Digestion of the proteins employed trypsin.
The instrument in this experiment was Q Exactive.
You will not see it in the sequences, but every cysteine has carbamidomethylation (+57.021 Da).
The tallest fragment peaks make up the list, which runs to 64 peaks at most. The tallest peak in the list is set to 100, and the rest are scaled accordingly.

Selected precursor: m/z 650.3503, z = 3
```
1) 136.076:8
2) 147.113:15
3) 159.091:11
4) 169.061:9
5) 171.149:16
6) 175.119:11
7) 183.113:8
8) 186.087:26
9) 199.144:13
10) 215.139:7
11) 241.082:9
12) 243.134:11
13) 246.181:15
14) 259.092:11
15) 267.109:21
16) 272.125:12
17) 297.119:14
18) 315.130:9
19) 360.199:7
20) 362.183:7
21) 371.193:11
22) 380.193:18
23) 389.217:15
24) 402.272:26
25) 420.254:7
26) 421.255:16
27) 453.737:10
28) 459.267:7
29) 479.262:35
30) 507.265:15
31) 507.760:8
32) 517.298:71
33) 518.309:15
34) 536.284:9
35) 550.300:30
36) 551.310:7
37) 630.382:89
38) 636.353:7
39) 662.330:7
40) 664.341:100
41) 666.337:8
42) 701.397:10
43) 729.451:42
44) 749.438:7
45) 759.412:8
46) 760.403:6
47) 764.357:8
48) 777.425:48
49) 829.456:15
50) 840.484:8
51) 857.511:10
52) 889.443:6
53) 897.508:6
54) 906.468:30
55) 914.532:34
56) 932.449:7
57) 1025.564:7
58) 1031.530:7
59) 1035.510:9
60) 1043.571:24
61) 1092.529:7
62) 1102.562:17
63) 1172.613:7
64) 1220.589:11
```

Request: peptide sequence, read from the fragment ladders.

The precursor is at m/z 650.3503, its charge is 3+, and its neutral mass is 1948.029 Da.

y ions, from the C-terminus, starting at water plus a proton (19.018):
y1 147.113: +128.095 = K
y2 246.181: +99.068 = V
y? 402.272: +156.091 = perhaps R, or G + V (order unknown)
y? 517.298: +115.026 = D
y? 630.382: +113.084 = L/I
y? 729.451: +99.069 = V
y? 857.511: +128.060 = Q
y? 914.532: +57.021 = G
y? 1043.571: +129.039 = E
y? 1172.613: +129.042 = E
Final y -> MH+: 776.42 = residues left unassigned

Reading the b ions from the N-terminus, with a proton (1.007) as the start:
b2 267.109: +266.102 = perhaps E + H (order unknown)
b3 380.193: +113.084 = L/I
b4 479.262: +99.069 = V
b5 550.300: +71.038 = A
b6 664.341: +114.041 = N
b7 777.425: +113.084 = L/I
b8 906.468: +129.043 = E
b9 1035.510: +129.042 = E
b10 1092.529: +57.019 = G
b11 1220.589: +128.060 = Q

Reading, N- to C-terminus: (266.102 Da)LVANLEEGQVLD(156.091 Da)VK (unresolved stretches are given as masses). I and L are not distinguished.

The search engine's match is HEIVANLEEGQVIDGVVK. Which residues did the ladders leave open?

266.102: HE, 266.102 by calculation
156.091: GV, 156.090 by calculation
The peptide's calculated mass is 1948.027 Da.

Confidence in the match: 0.99
Peak assignments: 147.113 [y1] | 171.149 [int. VV-CO] | 186.087 [int. AN] | 199.144 [int. VV] | 215.139 [int. EI-CO] | 241.082 [int. EE-H2O] | 243.134 [int. EI] | 246.181 [y2] | 259.092 [int. EE] | 267.109 [b2] | 272.125 [int. DGV] | 297.119 [int. EGQ-H2O] | 315.130 [int. EGQ] | 362.183 [b3-H2O] | 371.193 [int. DGVV] | 380.193 [b3] | 389.217 [b7^2] | 402.272 [y4] | 420.254 [y8-H2O^2] | 453.737 [b8^2] | 479.262 [b4] | 517.298 [y5] | 550.300 [b5] | 630.382 [y6] | 664.341 [b6] | 729.451 [y7] | 759.412 [b7-H2O] | 760.403 [b7-NH3] | 777.425 [b7] | 840.484 [y8-NH3] | 857.511 [y8] | 889.443 [b8-NH3] | 897.508 [y9-NH3] | 906.468 [b8] | 914.532 [y9] | 1025.564 [y10-H2O] | 1035.510 [b9] | 1043.571 [y10] | 1092.529 [b10] | 1172.613 [y11] | 1220.589 [b11]